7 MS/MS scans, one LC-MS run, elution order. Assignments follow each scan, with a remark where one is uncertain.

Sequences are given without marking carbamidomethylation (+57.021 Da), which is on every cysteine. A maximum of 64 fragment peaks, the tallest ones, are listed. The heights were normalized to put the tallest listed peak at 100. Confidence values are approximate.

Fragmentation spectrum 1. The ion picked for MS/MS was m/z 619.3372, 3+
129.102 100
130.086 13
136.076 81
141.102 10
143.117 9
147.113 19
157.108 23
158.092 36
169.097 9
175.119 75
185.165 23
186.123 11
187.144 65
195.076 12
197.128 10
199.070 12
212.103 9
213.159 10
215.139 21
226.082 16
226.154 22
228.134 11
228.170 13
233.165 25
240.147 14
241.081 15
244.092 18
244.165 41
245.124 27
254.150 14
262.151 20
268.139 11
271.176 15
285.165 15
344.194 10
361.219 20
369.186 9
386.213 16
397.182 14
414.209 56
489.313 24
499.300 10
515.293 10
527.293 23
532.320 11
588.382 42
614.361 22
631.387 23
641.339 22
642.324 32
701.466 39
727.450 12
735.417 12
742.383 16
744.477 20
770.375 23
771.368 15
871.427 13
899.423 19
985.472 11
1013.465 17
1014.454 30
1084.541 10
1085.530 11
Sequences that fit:
  RQEINEENVIVK[+43.0058]VSR (highly likely)
Ion assignments: 175.119 y(1) | 414.209 b(3) | 158.092 y(1)-NH3 | 245.124 y(2)-NH3 | 770.375 b(6) | 527.293 b(4) | 631.387 y(5) | 157.108 y(1)-H2O | 614.361 y(5)-NH3 | 641.339 b(5) | 744.477 y(6) | 262.151 y(2) | 361.219 y(3) | 899.423 b(7) | 1013.465 b(8) | 386.213 a(3) | 742.383 a(6) | 285.165 b(2) | 397.182 b(3)-NH3 | 871.427 a(7) | 727.450 y(6)-NH3 | 268.139 b(2)-NH3 | 985.472 a(8) | 532.320 y(4) | 344.194 y(3)-NH3 | 515.293 y(4)-NH3 | 499.300 a(4)

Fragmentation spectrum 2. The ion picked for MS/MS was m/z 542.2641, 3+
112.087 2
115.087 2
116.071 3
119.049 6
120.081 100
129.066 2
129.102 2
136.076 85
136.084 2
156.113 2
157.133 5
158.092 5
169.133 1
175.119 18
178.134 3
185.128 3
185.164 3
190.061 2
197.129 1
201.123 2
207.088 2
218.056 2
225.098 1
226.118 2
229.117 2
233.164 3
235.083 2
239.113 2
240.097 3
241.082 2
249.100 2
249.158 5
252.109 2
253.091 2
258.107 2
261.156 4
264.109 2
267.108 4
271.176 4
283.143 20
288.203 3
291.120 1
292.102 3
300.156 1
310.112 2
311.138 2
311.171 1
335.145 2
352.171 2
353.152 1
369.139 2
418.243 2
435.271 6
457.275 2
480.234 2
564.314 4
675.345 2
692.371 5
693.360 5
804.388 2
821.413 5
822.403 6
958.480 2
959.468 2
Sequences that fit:
  FYLAGNHEQ[+0.9840]EFLR (more likely than not)
  FYLAGN[+0.9840]HEQEFLR (less likely)
Same sequence; the site is what is uncertain.
Ion assignments, assuming the first: 120.081 immonium F | 136.076 immonium Y | 283.143 a(2) | 175.119 y(1) | 435.271 y(3) | 822.403 y(6) | 158.092 y(1)-NH3 | 157.133 internal LA-CO | 693.360 y(5) | 564.314 y(4) | 267.108 internal HE | 271.176 y(2)-NH3 | 185.128 internal LA | 288.203 y(2) | 311.138 b(2) | 675.345 y(5)-H2O | 239.113 internal HE-CO | 112.087 immonium R-NH3 | 804.388 y(6)-H2O | 129.066 internal AG | 480.234 y(7)++ | 249.100 internal HE-H2O | 252.109 internal NH | 959.468 y(7) | 418.243 y(3)-NH3

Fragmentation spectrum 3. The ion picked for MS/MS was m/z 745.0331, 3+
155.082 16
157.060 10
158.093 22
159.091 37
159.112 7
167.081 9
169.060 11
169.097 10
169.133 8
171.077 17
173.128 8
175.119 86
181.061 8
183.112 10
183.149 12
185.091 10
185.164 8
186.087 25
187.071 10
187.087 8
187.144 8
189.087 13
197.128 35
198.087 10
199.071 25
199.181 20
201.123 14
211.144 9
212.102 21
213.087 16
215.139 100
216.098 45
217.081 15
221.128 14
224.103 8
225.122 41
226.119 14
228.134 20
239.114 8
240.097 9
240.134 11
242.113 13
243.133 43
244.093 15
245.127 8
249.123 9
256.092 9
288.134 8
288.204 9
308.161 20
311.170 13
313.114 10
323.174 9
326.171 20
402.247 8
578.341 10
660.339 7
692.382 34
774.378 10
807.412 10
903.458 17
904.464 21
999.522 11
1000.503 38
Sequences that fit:
  IESEGGLIETWNPN[+0.9840]NKQFR (more likely than not)
Ion assignments: 215.139 a(2) | 175.119 y(1) | 243.133 b(2) | 225.122 b(2)-H2O | 159.091 immonium W | 692.382 y(5) | 158.093 y(1)-NH3 | 904.464 y(7) | 228.134 internal GGL | 244.093 internal EGG | 807.412 y(6) | 774.378 y(12)++ | 578.341 y(4)

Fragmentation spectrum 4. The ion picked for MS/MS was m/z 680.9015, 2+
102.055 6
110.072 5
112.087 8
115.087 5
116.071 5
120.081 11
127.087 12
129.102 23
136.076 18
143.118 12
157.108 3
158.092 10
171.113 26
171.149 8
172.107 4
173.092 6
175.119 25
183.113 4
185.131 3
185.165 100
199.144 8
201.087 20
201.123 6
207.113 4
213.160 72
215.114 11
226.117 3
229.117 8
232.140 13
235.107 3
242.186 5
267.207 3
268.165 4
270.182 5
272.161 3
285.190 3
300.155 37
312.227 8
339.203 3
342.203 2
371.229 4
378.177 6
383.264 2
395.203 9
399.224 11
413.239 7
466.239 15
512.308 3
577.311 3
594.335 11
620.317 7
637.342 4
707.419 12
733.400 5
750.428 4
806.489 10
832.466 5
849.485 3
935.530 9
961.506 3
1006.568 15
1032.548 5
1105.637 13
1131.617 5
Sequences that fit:
  IVVAEVIK[+43.0058]AYGR (more likely than not)
Ion assignments: 185.165 a(2) | 213.160 b(2) | 300.155 internal VAE | 171.113 internal VA | 175.119 y(1) | 201.087 internal AE | 136.076 immonium Y | 466.239 y(4) | 232.140 y(2) | 143.118 internal VA-CO | 399.224 internal VVAE | 215.114 y(2)-NH3 | 158.092 y(1)-NH3 | 395.203 y(3) | 171.149 internal VV-CO | 112.087 immonium R-NH3 | 199.144 internal VV | 229.117 internal EV | 312.227 b(3) | 413.239 internal AEVI | 620.317 y(5)-NH3 | 378.177 y(3)-NH3 | 102.055 immonium E | 201.123 internal EV-CO | 173.092 internal AE-CO | 1032.548 y(9)-NH3 | 1131.617 y(10)-NH3 | 832.466 y(7)-NH3 | 733.400 y(6)-NH3 | 270.182 internal VVA | 207.113 internal AY-CO | 750.428 y(6) | 637.342 y(5) | 961.506 y(8)-NH3 | 512.308 b(5) | 285.190 internal IK[+43.0058] | 235.107 internal AY | 849.485 y(7) | 157.108 y(1)-H2O | 342.203 internal EVI | 383.264 b(4)

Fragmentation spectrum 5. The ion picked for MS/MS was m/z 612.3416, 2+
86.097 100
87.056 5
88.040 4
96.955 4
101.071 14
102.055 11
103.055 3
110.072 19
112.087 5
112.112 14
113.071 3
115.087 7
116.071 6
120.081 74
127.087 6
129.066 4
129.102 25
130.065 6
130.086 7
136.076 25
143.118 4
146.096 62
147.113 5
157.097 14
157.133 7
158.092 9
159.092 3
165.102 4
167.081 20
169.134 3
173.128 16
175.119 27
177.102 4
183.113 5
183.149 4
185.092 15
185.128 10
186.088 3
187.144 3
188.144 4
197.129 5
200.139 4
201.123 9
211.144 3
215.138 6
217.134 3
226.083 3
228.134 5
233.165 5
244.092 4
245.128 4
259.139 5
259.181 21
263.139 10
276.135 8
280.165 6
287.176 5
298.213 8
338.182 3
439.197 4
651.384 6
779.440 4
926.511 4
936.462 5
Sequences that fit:
  PSLFQYVITR (almost certain)
Ion assignments: 86.097 immonium L/I | 120.081 immonium F | 175.119 y(1) | 136.076 immonium Y | 167.081 b(2)-H2O | 173.128 internal SL-CO | 185.092 b(2) | 157.097 a(2) | 101.071 immonium Q | 263.139 internal YV | 158.092 y(1)-NH3 | 201.123 internal SL | 276.135 internal FQ | 215.138 internal IT | 651.384 y(5) | 280.165 b(3)-H2O | 259.139 y(2)-NH3 | 183.113 internal SL-H2O | 197.129 internal IT-H2O | 112.087 immonium R-NH3 | 926.511 y(7) | 779.440 y(6) | 439.197 internal FQY | 187.144 internal IT-CO

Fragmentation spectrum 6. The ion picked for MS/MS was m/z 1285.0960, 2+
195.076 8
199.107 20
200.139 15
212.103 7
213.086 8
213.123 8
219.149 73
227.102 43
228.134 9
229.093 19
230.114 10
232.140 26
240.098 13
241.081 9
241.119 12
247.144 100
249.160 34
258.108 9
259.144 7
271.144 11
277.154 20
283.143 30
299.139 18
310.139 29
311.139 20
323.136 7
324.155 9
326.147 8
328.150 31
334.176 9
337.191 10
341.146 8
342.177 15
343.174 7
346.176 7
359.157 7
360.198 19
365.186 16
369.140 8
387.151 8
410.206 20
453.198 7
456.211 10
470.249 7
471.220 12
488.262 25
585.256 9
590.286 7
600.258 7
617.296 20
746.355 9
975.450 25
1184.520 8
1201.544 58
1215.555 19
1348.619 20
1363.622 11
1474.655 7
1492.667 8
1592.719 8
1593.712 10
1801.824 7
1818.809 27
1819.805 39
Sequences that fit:
  VFYLGGNPETE[+14.0157]FPETQEEQQGR (highly likely)
Ion assignments: 247.144 b(2) | 219.149 a(2) | 1201.544 y(10) | 227.102 internal PE | 1819.805 y(15) isotope | 249.160 internal YL-CO | 328.150 internal PET | 283.143 internal FY-CO | 310.139 internal PET-H2O | 1818.809 y(15) | 232.140 y(2) | 488.262 y(4) | 975.450 y(8) | 199.107 internal PE-CO | 617.296 y(5) | 311.139 internal FY | 1348.619 y(11) | 410.206 b(3) | 277.154 internal YL | 360.198 y(3) | 229.093 internal GGN | 342.177 internal LGGN | 240.098 internal QE-H2O | 456.211 internal PETQ | 230.114 internal TQ | 1593.712 y(13) isotope | 228.134 internal LGG | 258.108 internal QE | 334.176 internal YLG | 1592.719 y(13) | 326.147 internal GGNP | 387.151 internal QEE | 369.140 internal QEE-H2O | 341.146 internal NPE | 1184.520 y(10)-NH3 | 343.174 y(3)-NH3 | 359.157 internal ETQ | 212.103 internal NP | 470.249 y(4)-H2O | 1474.655 y(12)-NH3 | 323.136 internal NPE-H2O

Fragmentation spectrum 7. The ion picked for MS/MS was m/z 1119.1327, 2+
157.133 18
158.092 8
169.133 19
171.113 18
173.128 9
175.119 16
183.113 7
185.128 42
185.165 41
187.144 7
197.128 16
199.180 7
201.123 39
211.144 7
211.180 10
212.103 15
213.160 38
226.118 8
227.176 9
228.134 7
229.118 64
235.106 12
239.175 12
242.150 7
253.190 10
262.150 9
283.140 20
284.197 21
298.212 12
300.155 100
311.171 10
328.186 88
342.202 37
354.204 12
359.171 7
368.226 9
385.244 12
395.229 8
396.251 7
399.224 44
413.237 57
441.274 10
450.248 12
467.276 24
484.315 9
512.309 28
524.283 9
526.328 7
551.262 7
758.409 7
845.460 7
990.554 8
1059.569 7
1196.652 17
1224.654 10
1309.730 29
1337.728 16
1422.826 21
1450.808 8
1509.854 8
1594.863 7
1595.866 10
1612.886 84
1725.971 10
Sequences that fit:
  VLDLAIPVNRPGQLQSFLLSG (less likely)
  VLDLAIPVNRPGQIQSFLLSG (less likely)
  VLDLALPVNRPGQLQSFLLSG (less likely)
The sequence fits with Ile and with Leu.
Ion assignments, assuming the first: 300.155 internal DLA | 328.186 b(3) | 1612.886 y(15) | 413.237 internal LDLA | 185.165 a(2) | 213.160 b(2) | 342.202 internal LDL | 512.309 b(5) | 467.276 internal PVNR | 283.140 internal PGQ | 298.212 internal LAI | 441.274 b(4) | 311.171 internal PVN | 1595.866 y(15)-NH3 | 1725.971 y(16) | 484.315 a(5) | 524.283 internal PGQLQ | 1594.863 y(15)-H2O | 758.409 y(14)++

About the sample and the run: Cleaved with trypsin. Fragmentation by HCD.